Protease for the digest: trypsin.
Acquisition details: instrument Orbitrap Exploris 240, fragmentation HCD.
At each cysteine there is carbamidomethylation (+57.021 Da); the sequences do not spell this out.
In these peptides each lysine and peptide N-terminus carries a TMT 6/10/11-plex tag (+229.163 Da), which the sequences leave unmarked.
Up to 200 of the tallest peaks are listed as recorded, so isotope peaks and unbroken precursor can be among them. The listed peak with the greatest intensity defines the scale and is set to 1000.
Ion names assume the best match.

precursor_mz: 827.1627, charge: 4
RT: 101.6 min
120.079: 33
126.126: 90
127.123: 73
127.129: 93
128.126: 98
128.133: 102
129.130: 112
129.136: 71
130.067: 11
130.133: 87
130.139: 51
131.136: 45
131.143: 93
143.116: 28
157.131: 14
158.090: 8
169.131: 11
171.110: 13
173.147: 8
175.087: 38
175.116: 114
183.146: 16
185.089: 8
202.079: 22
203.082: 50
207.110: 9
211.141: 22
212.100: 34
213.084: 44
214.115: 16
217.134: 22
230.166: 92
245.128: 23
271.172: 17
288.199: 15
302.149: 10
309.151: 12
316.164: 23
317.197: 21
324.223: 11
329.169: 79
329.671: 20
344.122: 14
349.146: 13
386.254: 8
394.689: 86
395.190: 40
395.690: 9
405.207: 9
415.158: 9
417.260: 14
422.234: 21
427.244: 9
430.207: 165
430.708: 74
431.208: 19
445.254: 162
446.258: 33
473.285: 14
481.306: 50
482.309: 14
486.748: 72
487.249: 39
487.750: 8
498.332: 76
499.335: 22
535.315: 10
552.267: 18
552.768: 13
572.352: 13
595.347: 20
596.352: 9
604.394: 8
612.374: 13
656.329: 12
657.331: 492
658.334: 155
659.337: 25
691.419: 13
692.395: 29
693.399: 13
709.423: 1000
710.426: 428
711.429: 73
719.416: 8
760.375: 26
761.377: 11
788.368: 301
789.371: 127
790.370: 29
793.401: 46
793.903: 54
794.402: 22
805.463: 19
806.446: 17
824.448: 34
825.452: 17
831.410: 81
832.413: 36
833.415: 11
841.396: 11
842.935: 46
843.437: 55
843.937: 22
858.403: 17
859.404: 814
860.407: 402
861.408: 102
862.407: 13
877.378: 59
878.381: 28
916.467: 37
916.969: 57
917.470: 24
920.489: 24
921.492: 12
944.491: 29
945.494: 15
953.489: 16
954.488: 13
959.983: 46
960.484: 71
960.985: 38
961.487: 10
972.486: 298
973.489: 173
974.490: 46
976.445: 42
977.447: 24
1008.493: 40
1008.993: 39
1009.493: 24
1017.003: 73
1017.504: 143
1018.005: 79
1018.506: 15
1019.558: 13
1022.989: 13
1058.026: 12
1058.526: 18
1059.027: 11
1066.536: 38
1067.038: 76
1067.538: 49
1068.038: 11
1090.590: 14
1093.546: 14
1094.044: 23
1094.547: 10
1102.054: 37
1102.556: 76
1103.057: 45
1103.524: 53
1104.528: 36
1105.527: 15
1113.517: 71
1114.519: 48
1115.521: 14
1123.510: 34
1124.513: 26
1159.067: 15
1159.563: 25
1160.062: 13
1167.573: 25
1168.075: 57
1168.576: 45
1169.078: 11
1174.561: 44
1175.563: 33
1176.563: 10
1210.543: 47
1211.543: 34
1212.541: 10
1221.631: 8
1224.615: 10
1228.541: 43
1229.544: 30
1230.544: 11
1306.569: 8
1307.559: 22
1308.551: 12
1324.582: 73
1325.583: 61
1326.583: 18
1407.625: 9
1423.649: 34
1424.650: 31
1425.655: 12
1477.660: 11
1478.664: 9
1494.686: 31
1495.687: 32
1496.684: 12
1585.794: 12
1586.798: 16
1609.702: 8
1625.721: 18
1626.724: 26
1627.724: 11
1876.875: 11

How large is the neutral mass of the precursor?
3304.622 Da, obtained as 4 × (m/z − 1.00728).

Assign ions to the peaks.
ion	m/z
y1	175.116
y2	288.199
y4	498.332
y5	612.374
y6	709.423
y7	824.448
y8	953.489
y9	1113.517
y10	1228.541
y11	1585.794
y11^2+	793.401
y12^2+	842.935
y13^2+	916.467
y14^2+	959.983
y15^2+	1017.003
y16^2+	1066.536
y17^2+	1102.054
y18^2+	1167.573
b1	317.197
b2	445.254
b4	657.331
b5	788.368
b6	859.404
b7	972.486
b8	1103.524
b9	1174.561
y1-17	158.090
y2-17	271.172
y4-17	481.306
y5-17	595.347
y6-17	692.395
y7-18	806.446
y10-18	1210.543
y15-17^2+	1008.493
y16-17^2+	1058.026
y17-17^2+	1093.546
y18-17^2+	1159.067
b2-18	427.244
b6-18	841.396
b17-18^2+	1168.075
a2	417.260
a5	760.375
a6	831.410
a7	944.491
internal AV-28	143.116
internal AV	171.110
internal MA-28	175.087
internal PL-28	183.146
internal PD-28	185.089
internal NS	202.079
internal MA	203.082
internal PL	211.141
internal PN	212.100
internal PD	213.084
internal VN	214.115
internal IM-28	217.134
internal IM	245.128
internal MAV	302.149
internal PNP	309.151
internal MAI	316.164
internal PLI	324.223
internal PDM	344.122
internal NSF	349.146
internal PDMA	415.158
internal PNPL	422.234
internal KD	473.285
internal PNPLI	535.315
internal VKD	572.352
internal FVK	604.394
internal SFVK	691.419
internal FVKD	719.416
imm(F)	120.079
tag ion	230.166
reporter	126.126
reporter	127.123
reporter	127.129
reporter	128.126
reporter	128.133
reporter	129.130
reporter	129.136
reporter	130.133
reporter	130.139
reporter	131.136
reporter	131.143
b2 isotope	446.258
y4-17 isotope	482.309
y4 isotope	499.335
y5-17 isotope	596.352
b4 isotope	658.334
b4 2nd isotope	659.337
y6-17 isotope	693.399
y6 isotope	710.426
y6 2nd isotope	711.429
a5 isotope	761.377
b5 isotope	789.371
b5 2nd isotope	790.370
y11^2+ isotope	793.903
y11^2+ 2nd isotope	794.402
y7 isotope	825.452
a6 isotope	832.413
a6 2nd isotope	833.415
y12^2+ isotope	843.437
y12^2+ 2nd isotope	843.937
b6 isotope	860.407
b6 2nd isotope	861.408
b6 3rd isotope	862.407
y13^2+ isotope	916.969
y13^2+ 2nd isotope	917.470
a7 isotope	945.494
y8 isotope	954.488
y14^2+ isotope	960.484
y14^2+ 2nd isotope	960.985
y14^2+ 3rd isotope	961.487
b7 isotope	973.489
b7 2nd isotope	974.490
y15-17^2+ isotope	1008.993
y15-17^2+ 2nd isotope	1009.493
y15^2+ isotope	1017.504
y15^2+ 2nd isotope	1018.005
y15^2+ 3rd isotope	1018.506
y16-17^2+ isotope	1058.526
y16-17^2+ 2nd isotope	1059.027
y16^2+ isotope	1067.038
y16^2+ 2nd isotope	1067.538
y16^2+ 3rd isotope	1068.038
y17-17^2+ isotope	1094.044
y17-17^2+ 2nd isotope	1094.547
y17^2+ isotope	1102.556
y17^2+ 2nd isotope	1103.057
b8 isotope	1104.528
b8 2nd isotope	1105.527
y9 isotope	1114.519
y9 2nd isotope	1115.521
y18-17^2+ isotope	1159.563
y18-17^2+ 2nd isotope	1160.062
b17-18^2+ isotope	1168.576
b17-18^2+ 2nd isotope	1169.078
b9 isotope	1175.563
b9 2nd isotope	1176.563
y10-18 isotope	1211.543
y10-18 2nd isotope	1212.541
y10 isotope	1229.544
y10 2nd isotope	1230.544
y11 isotope	1586.798

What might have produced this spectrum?
SQPDMAIMAVNSFVKDCEDPNPLIR
Probability correct: 0.99
Not ruled out: none

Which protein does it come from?
AP-2 complex subunit beta (Ap2b1, Q9DBG3), residues 79 to 103.

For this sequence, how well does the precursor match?
The m/z calculates to 827.1738, so the error is -13.4 ppm.

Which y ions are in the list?
y1, y2, y4, y5, y6, y7, y8, y9, y10, y11, y12, y13, y14, y15, y16, y17 and y18.

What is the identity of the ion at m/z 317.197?
Peak m/z 317.197 -> b1: the first residue (S), charge 1+.